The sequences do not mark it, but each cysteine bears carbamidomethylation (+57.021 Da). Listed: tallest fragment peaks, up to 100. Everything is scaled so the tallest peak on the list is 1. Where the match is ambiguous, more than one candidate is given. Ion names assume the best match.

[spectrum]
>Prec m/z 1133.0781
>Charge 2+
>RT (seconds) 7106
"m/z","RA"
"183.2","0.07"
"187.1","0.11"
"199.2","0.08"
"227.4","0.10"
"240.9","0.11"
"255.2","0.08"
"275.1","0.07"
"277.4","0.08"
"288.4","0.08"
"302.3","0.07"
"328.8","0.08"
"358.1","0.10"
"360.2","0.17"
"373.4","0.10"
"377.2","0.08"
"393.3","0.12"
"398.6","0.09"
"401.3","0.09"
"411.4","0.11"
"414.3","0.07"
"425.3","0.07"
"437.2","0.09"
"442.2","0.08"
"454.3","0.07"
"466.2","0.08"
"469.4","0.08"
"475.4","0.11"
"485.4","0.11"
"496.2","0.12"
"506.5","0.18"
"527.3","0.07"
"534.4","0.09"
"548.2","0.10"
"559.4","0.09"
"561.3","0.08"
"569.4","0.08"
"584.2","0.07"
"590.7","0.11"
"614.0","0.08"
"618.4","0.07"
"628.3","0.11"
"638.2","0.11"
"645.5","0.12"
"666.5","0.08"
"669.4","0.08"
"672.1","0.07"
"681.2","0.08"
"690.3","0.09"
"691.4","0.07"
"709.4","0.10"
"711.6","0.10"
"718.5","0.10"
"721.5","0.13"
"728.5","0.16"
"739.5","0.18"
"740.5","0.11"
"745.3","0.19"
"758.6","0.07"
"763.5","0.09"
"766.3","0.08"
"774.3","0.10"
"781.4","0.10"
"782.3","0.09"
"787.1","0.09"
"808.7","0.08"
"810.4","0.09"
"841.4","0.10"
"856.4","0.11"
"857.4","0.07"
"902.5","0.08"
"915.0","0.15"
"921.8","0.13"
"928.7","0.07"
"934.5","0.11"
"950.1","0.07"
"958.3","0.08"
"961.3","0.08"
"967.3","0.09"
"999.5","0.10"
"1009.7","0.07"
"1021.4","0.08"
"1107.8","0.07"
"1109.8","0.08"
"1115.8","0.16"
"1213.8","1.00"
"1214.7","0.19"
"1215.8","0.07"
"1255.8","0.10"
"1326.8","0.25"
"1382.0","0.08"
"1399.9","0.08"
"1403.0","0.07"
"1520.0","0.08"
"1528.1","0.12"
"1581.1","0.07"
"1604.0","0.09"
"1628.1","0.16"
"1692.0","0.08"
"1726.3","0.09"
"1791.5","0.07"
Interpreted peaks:
  360.2 y3 +ANR
  475.4 y4 +D
  856.4 y7 +EHD
  1213.8 y10 +PFL
  1326.8 y11 +I
  1628.1 y14 +TSL
  1021.4 y18^2+
  411.4 b4
  739.5 b7 +INT
  709.4 y6-H2O
  393.3 b4-H2O
  506.5 b5-H2O
  721.5 b7-H2O
  808.7 b8-H2O
  921.8 b9-H2O
  711.6 a7
  1382.0 a13
  740.5 b7 isotope
  857.4 y7 isotope
  1214.7 y10 isotope
Top candidate: (-17.03)-QIVSINTSLIPFLEHDDANR 0.99
Modifications: cyclisation to pyroglutamate on the N-terminus; Chemical formula: C100H157N27O33; Calculated monoisotopic mass: 2264.1437 Da; Precursor mass error: -0.9 ppm; Intensity explained: 32%; Cleavages seen: 9 of 19; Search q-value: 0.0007; Source protein: DNA-directed RNA polymerase subunit beta (rpoB, Q9RVV9); Residues: 568-587; Species: Deinococcus radiodurans

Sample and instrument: Proteins were cut into peptides with trypsin. Fragmented using HCD. MS2 resolution: low (0.5 m/z tolerance).